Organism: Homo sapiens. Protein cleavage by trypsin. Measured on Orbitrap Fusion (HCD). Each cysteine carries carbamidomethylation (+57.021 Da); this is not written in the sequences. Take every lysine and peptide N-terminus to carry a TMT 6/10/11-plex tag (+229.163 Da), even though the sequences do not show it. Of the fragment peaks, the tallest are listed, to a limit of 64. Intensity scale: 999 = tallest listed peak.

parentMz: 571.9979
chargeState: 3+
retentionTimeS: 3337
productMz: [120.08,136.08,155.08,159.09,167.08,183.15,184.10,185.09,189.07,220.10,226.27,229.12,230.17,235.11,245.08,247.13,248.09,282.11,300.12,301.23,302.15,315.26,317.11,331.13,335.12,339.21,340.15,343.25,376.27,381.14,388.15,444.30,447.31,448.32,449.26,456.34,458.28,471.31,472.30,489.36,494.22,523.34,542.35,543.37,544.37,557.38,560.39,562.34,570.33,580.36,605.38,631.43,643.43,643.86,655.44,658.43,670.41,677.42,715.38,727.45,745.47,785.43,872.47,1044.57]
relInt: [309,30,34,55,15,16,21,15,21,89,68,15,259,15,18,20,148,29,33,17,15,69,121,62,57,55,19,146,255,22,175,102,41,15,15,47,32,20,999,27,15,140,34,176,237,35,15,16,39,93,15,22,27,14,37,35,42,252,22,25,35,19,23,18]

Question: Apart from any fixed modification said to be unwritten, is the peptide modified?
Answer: No, nothing to report.

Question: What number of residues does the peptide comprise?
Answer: It has 11 residues.

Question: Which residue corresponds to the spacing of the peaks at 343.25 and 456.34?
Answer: A residue mass of 113.08, that of leucine or isoleucine (L/I), matches the observed gap of 113.09.

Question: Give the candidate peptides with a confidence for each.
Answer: ILTTSPSDFFK (very strong, 99%)

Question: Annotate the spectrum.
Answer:
- immonium F, 120.08
- tag ion, 230.17
- PSD-H2O internal, 282.11
- PSD internal, 300.12
- a1, 315.26
- b1, 343.25
- y1, 376.27
- b2, 456.34
- y2, 523.34
- b3, 557.38
- b4, 658.43
- y3, 670.41
- b5-H2O, 727.45
- b5, 745.47
- y4, 785.43
- y5, 872.47
- b8, 1044.57

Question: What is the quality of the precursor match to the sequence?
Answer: Error -2.1 ppm vs. calculated m/z 571.9991.

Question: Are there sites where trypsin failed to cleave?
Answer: Zero.

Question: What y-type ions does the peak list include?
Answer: y1, y2, y3, y4 and y5.